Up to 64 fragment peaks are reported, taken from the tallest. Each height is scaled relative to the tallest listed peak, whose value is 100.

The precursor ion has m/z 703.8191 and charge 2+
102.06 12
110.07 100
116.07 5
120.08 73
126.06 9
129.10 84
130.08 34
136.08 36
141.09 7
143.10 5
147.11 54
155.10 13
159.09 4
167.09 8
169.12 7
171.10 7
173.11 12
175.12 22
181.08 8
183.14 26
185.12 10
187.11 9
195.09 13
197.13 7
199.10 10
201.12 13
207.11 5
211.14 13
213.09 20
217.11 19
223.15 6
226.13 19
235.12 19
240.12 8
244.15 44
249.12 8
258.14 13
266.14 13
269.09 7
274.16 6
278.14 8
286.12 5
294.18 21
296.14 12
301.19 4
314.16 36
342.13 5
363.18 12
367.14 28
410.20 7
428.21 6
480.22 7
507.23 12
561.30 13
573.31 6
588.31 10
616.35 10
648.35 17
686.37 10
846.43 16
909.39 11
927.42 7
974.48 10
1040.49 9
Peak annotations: 147.11 (y1 +K), 294.18 (y2 +F), 927.42 (y7), 1040.49 (y8 +L), 367.14 (b3 +DNH), 480.22 (b4 +L), 129.10 (y1-H2O), 909.39 (y7-H2O), 110.07 (imm H), 120.08 (imm F)
Assignment: DNHLQQDDFFK
Est. probability: 90%
Lower-ranked matches: none
Modified residues: none
Elemental formula: C62H87N17O21
Theoretical neutral mass: 1405.6262 Da
Share of listed intensity explained: 37%
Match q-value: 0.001

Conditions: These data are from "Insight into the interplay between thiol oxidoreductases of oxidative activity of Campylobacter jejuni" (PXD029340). Organism(s): Campylobacter jejuni subsp. jejuni 81116. The study characterises the oxidative Dsb disulfide-bond system of Campylobacter jejuni, combining structural and biochemical work on two monomeric DsbA proteins. Comparative proteomics of periplasmic extracts compared wild-type cells with a double mutant lacking DsbA1 and C8J_1298, with three biological replicates each, to identify Dsb substrates. Sample conditions: strain: 81116; genome: CP000814; material: cells; extract: periplasmic proteins (osmotic shock, TCA precipitation); medium: BHI with 5% fetal bovine serum; time: 16-18 h; setting: microaerobic, 37 °C. Proteolysis: trypsin. Instrument of acquisition: Q Exactive.